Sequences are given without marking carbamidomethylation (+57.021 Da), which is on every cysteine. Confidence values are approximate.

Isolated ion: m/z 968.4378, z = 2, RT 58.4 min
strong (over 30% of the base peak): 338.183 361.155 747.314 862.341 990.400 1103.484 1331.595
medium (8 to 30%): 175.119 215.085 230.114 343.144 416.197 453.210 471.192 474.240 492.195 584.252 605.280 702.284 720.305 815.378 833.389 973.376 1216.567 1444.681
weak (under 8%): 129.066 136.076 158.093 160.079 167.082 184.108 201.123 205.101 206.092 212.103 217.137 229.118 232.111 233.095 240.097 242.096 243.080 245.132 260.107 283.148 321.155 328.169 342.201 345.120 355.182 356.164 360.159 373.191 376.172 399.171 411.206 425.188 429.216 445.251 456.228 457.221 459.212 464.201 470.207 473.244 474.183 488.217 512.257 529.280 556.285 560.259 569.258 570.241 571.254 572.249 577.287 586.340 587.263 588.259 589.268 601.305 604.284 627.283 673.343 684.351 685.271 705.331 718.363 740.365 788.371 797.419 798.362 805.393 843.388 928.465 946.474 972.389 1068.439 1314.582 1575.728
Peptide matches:
1. MTQMLDILQDYMDYR (99%)
Mods: none
Elemental formula: C83H130N20O27S3
Theoretical neutral mass: 1934.8576 Da
Cleavages seen: 13 of 14
From protein: Chromodomain-helicase-DNA-binding protein 1-like (CHD1L, Q86WJ1)
Protein positions: 372-386
Stretches of unproven order: M1-T2
Interpreted peaks: {"175.119": "y1 +R", "338.183": "y2 +Y", "453.210": "y3 +D", "584.252": "y4 +M", "747.314": "y5 +Y", "862.341": "y6 +D", "990.400": "y7 +Q", "1103.484": "y8 +L", "1216.567": "y9 +I", "1331.595": "y10 +D", "1444.681": "y11 +L", "1575.728": "y12 +M", "788.371": "y12++", "233.095": "b2 +MT", "361.155": "b3 +Q", "492.195": "b4 +M", "605.280": "b5 +L", "720.305": "b6 +D", "833.389": "b7 +I", "946.474": "b8 +L", "158.093": "y1-NH3", "321.155": "y2-NH3", "972.389": "y7-H2O", "973.376": "y7-NH3", "843.388": "y13-H2O++", "215.085": "b2-H2O", "343.144": "b3-H2O", "474.183": "b4-H2O", "587.263": "b5-H2O", "588.259": "b5-NH3", "815.378": "b7-H2O", "928.465": "b8-H2O", "205.101": "a2", "464.201": "a4", "577.287": "a5", "805.393": "a7", "201.123": "int. LD-CO", "212.103": "int. TQ-H2O", "217.137": "int. ML-CO", "229.118": "int. LD", "230.114": "int. TQ", "232.111": "int. QM-CO", "245.132": "int. ML", "260.107": "int. QM", "342.201": "int. LDI", "360.159": "int. MLD", "373.191": "int. QML", "473.244": "int. MLDI", "474.240": "int. TQML", "488.217": "int. QMLD", "136.076": "imm(Y)"}

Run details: In terms of species, the sample is from Homo sapiens. The fragmentation method was HCD.